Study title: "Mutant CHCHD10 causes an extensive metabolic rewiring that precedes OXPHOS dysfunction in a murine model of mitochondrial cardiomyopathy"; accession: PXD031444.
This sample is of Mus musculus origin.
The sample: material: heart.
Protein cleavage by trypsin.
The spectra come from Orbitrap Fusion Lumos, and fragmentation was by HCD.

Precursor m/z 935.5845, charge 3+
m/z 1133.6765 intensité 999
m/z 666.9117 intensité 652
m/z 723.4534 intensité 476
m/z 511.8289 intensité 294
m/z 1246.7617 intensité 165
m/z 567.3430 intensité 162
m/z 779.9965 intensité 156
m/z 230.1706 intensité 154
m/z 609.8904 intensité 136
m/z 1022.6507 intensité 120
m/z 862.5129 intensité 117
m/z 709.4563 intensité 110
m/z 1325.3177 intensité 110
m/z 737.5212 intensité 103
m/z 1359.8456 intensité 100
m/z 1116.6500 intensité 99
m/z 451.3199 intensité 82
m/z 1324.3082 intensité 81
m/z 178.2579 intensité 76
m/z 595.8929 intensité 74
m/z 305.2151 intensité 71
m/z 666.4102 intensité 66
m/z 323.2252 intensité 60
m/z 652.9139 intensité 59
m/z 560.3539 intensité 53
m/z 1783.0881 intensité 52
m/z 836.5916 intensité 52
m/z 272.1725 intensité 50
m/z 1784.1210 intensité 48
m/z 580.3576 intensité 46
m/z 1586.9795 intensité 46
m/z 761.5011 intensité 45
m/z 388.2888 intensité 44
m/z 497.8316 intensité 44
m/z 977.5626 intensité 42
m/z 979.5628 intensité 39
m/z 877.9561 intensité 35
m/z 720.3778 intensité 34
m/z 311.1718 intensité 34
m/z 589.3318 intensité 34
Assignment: [TMTpro]-K[TMTpro]VGEPVNLLIPFQGK[TMTpro]PR, 99%
Modifications: a TMTpro tag on the N-terminus, a TMTpro tag on K1 and a TMTpro tag on K15; Chemical formula: C112[13C]21H221N27[15N]6O31; Calculated mass: 2803.7258 Da; Precursor error: +2.1 ppm; Share of listed intensity explained: 76%; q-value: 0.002; Protein match: Myosin-binding protein C, cardiac-type (Mybpc3, O70468); Residues: 982-998; Order not shown by the fragments: G3-E4, P11-Q13, G14-K15, P16-R17
Ions assigned:
1133.6765	y7+
666.9117	b7++
723.4534	b8++
511.8289	b4++
1246.7617	y8+
567.3430	y7++
779.9965	b9++
609.8904	b6++
1022.6507	b4+
862.5129	int(PFQGK[TMTpro])
737.5212	b1+
1359.8456	y9+
1116.6500	y7-NH3+
305.2151	tag ion
560.3539	b5++
1783.0881	y13+
836.5916	b2+
272.1725	y2+
1586.9795	y11+
761.5011	y4+
311.1718	int(PVN)